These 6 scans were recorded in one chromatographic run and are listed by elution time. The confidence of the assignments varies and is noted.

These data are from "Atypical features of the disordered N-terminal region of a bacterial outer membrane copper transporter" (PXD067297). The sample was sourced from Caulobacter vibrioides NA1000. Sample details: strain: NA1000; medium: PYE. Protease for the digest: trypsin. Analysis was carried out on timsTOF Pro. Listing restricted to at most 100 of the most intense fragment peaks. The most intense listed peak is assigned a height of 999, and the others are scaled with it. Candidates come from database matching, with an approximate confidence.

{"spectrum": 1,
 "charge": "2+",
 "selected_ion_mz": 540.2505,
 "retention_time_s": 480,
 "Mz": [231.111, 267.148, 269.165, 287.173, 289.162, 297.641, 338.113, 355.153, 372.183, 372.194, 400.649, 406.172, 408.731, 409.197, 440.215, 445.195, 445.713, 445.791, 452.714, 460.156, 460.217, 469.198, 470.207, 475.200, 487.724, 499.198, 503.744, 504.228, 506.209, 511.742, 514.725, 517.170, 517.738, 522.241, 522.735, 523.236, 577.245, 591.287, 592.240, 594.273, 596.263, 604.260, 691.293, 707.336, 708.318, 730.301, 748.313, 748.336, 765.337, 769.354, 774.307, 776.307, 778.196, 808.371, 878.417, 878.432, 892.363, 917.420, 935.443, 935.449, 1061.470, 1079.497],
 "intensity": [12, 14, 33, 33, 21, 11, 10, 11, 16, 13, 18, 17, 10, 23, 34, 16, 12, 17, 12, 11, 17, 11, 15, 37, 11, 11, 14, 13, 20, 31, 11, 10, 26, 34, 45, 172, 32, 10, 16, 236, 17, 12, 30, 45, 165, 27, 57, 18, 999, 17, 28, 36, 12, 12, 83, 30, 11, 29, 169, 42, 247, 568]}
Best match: GSGIGNAN(-nh3)HNR
Reliability: 35%
Other candidates: GSGIGNANHN(-nh3)R (confidence 35%)
Positional isomers that this scan does not fully resolve.
Peaks accounted for, taking the likeliest candidate:
y2: 289.162
y5 2+: 297.641
b5: 372.183
y3-NH3: 409.197
b6-NH3: 469.198
y4-NH3: 506.209
y10 2+: 511.742
y4: 523.236
y5-NH3: 577.245
y5: 594.273
y6-NH3: 691.293
y6: 708.318
y7-NH3: 748.313
y7: 765.337
b9-NH3: 774.307
y8: 878.417
y9: 935.443
p: 1079.497

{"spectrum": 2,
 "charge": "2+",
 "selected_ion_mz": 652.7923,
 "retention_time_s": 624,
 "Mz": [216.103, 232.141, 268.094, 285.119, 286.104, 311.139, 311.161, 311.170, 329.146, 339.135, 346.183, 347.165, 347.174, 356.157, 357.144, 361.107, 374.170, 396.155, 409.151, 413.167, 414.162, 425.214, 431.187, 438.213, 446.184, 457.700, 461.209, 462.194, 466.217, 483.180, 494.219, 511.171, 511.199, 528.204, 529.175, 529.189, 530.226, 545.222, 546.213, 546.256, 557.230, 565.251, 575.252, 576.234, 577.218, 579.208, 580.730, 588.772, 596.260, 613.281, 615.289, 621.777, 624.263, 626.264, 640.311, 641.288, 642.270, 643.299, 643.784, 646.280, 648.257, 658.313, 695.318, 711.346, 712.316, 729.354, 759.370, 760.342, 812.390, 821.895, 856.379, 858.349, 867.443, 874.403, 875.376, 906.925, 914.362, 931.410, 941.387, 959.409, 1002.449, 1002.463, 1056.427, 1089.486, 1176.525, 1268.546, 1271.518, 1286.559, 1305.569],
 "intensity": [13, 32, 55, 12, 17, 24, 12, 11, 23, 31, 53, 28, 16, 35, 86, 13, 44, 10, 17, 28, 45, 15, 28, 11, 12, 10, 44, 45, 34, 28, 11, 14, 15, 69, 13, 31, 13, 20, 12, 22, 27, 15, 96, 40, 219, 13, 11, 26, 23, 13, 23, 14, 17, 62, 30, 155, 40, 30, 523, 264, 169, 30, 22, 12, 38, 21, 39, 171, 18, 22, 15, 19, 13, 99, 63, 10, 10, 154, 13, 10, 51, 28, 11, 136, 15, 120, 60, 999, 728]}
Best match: QSSAGN(deam)LANDNGR
Reliability: 99%
Formula: C49H81N19O23
Peaks accounted for:
y2: 232.141
b3-H2O: 285.119
b3-NH3: 286.104
y3: 346.183
b4-H2O: 356.157
b4-NH3: 357.144
b4: 374.170
b5-NH3: 414.162
b5: 431.187
y9-NH3 2+: 457.700
y4: 461.209
y9 2+: 466.217
b6-H2O: 528.204
b6-NH3: 529.189
b6: 546.213
y5: 575.252
y12 2+: 588.772
b7-H2O: 641.288
b7-NH3: 642.270
p-H2O 2+: 643.784
y6: 646.280
b8-H2O: 712.316
y7: 759.370
y8-H2O: 856.379
y8: 874.403
y9: 931.410
b10-H2O: 941.387
b10: 959.409
y10: 1002.463
b11-NH3: 1056.427
y11: 1089.486
y12: 1176.525

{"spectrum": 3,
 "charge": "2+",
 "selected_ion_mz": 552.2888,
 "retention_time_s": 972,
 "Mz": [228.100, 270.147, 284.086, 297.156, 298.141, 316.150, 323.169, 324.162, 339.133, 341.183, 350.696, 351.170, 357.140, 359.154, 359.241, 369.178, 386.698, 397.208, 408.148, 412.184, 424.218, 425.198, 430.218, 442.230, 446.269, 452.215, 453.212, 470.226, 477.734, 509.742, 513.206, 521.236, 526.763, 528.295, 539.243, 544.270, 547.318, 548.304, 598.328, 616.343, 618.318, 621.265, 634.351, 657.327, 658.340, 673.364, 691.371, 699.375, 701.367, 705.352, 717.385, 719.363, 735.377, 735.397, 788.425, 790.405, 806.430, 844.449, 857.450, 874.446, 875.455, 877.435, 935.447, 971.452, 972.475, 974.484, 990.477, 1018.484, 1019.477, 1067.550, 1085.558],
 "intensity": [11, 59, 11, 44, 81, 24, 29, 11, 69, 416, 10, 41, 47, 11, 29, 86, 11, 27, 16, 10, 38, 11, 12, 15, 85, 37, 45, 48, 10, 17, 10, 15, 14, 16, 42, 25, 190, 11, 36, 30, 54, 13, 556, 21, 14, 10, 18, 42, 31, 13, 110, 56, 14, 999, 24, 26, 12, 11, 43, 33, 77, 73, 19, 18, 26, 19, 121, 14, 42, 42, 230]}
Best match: LDS(-h2o)ATSTSALR
Reliability: 70%
Other candidates: LDSAT(-h2o)STSALR (confidence 10%)
Positional isomers that this scan does not fully resolve.
Peaks accounted for, taking the likeliest candidate:
a3: 270.147
b3: 298.141
a4: 341.183
b4-H2O: 351.170
DS(-h2o)AT internal: 357.140
y3: 359.241
b4: 369.178
a5: 442.230
y4: 446.269
b5-H2O: 452.215
b5: 470.226
b6-H2O: 539.243
y5: 547.318
y6-H2O: 616.343
y6: 634.351
y7-H2O: 717.385
y7: 735.397
y8-H2O: 788.425
y8: 806.430
y9-H2O: 857.450
y9: 875.455
y10-H2O: 972.475
y10: 990.477

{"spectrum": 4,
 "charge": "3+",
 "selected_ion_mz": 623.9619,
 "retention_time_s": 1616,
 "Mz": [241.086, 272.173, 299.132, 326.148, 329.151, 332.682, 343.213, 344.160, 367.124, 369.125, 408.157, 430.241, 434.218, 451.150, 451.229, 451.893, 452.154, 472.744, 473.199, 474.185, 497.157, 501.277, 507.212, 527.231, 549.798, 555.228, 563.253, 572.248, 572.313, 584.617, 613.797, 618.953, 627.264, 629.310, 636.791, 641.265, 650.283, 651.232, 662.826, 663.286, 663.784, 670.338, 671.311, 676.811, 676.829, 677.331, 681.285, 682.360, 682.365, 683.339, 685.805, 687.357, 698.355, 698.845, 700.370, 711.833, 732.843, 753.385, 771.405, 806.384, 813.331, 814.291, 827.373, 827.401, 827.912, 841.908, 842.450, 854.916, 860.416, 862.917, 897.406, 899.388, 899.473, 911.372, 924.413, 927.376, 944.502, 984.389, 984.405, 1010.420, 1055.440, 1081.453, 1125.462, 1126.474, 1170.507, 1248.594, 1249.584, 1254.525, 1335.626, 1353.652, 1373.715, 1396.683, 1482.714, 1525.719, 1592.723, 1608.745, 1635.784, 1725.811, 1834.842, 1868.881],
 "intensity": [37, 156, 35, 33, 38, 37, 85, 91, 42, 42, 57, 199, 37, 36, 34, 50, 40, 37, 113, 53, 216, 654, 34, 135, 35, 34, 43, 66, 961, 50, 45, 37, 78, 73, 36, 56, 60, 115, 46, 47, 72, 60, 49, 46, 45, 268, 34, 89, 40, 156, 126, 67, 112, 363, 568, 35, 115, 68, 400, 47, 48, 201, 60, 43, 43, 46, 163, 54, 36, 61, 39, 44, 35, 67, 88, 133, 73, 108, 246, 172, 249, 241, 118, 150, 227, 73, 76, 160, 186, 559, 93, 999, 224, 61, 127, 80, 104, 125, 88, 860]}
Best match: GSAQEPGYLTAAQAASAPR and an aluminium ion in place of three protons (+23.958 Da), position not fixed by the fragments
Reliability: 90%
Peaks accounted for:
y2: 272.173
b4-H2O: 326.148
y3: 343.213
b4: 344.160
y4: 430.241
b5: 497.157
y5: 501.277
y6: 572.313
b7: 651.232
y7-H2O: 682.365
y7-NH3: 683.339
y14 2+: 687.357
y7: 700.370
y8-H2O: 753.385
y8: 771.405
b8: 814.291
y9: 842.450
a9: 899.388
b9: 927.376
b10-H2O: 1010.420
b11-H2O: 1081.453
b12: 1170.507
y14: 1373.715
y17: 1725.811

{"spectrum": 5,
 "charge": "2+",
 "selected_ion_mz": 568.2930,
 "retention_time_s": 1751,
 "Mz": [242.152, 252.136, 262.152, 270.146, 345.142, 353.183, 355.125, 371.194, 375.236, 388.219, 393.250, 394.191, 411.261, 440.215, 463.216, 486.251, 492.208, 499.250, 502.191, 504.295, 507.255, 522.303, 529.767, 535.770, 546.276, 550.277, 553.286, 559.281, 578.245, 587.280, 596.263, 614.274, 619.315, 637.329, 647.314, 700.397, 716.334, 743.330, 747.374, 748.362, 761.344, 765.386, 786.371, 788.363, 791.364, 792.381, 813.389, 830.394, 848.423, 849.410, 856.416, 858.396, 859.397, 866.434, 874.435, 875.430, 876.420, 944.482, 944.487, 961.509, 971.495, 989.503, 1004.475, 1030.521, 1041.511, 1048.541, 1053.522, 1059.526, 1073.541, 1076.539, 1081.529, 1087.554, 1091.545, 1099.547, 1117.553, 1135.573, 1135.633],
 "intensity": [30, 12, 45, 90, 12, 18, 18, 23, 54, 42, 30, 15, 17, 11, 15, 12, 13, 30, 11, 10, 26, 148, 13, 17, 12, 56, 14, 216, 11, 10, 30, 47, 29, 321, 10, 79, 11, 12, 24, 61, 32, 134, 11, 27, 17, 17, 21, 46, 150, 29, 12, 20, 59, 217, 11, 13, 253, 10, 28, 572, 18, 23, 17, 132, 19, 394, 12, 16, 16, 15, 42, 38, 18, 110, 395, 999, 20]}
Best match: unidentified

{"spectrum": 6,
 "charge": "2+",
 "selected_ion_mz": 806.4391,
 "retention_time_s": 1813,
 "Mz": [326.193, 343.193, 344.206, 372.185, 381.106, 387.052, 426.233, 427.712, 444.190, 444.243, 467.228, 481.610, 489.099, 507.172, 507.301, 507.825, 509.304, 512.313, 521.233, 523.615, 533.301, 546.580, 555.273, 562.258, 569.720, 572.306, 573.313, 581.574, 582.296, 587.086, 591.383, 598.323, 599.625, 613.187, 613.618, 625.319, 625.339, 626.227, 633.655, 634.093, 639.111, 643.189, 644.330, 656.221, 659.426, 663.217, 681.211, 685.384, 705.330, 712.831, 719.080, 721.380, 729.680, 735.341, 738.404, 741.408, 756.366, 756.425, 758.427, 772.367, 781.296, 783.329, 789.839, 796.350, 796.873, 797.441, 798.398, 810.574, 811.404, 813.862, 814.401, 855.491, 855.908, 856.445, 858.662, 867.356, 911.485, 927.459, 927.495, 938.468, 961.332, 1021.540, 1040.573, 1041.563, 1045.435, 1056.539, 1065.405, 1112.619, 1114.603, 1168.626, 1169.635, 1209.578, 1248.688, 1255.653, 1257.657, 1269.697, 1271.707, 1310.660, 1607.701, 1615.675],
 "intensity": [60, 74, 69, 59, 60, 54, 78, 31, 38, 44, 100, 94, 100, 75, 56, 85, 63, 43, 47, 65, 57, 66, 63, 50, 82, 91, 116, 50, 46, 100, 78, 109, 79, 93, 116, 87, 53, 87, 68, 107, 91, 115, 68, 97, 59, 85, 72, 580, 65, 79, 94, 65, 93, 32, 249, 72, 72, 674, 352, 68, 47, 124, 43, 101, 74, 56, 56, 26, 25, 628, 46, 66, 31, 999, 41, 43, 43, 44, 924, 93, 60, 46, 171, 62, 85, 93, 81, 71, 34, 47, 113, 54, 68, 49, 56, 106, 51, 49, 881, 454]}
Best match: TQITGAIAPPTVQ(deam)GTR
Reliability: 45%
Peaks accounted for:
b3: 343.193
b4-H2O: 426.233
b4: 444.243
b6-NH3: 555.273
b6: 572.306
y6-H2O: 644.330
b7: 685.384
b8-H2O: 738.404
b8: 756.425
p-H2O 2+: 797.441
y8: 856.445
y9: 927.495
y10: 1040.573
y12: 1168.626
y13: 1269.697